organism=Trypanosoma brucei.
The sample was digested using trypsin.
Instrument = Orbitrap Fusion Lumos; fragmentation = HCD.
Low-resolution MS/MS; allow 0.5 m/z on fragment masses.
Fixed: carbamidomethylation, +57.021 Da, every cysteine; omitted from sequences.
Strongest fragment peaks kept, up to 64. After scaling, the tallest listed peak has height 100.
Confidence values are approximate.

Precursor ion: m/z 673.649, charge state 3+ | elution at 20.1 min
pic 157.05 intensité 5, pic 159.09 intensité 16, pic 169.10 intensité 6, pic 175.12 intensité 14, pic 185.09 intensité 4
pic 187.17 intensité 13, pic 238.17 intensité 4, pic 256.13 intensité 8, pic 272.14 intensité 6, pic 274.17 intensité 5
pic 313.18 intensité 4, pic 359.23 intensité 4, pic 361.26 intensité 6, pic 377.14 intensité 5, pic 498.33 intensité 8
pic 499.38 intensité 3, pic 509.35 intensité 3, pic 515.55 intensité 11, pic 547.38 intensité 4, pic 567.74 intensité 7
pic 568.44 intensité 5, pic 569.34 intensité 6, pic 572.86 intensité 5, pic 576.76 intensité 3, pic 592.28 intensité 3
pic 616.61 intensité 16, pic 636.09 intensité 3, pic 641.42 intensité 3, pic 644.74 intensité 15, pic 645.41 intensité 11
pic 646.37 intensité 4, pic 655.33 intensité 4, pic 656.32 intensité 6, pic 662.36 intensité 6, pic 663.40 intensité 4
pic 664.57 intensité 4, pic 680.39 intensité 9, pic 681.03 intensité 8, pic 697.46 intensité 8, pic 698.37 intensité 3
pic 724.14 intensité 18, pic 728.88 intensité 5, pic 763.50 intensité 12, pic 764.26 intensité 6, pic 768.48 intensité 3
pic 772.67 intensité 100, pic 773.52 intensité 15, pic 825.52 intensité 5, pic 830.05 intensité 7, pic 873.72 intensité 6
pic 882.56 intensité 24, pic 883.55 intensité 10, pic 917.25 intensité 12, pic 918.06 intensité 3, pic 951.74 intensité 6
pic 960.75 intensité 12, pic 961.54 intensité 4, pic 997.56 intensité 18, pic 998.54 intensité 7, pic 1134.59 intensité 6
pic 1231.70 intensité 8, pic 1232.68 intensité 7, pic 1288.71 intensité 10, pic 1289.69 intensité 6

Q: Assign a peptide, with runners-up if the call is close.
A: VSSSDPSAGPHDGGAGAAHSVR
Match confidence: 99%

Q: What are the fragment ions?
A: 159.09 a2, 169.10 b2-H2O, 175.12 y1, 187.17 b2, 498.33 y4, 515.55 y17+++, 616.61 y13++, 644.74 y14++, 680.39 y15++ or y7-NH3, 697.46 y7, 698.37 y7 M+1, 724.14 y16++, 763.50 y17-H2O++, 768.48 y8, 772.67 y17++, 825.52 y9, 882.56 y10, 883.55 y10 M+1, 917.25 y20++, 960.75 y21++, 997.56 y11, 998.54 y11 M+1, 1134.59 y12, 1231.70 y13, 1232.68 y13 M+1, 1288.71 y14, 1289.69 y14 M+1

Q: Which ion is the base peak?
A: mz=772.67; ion=y17++; description=the last 17 residues (PSAGPHDGGAGAAHSVR), charge 2+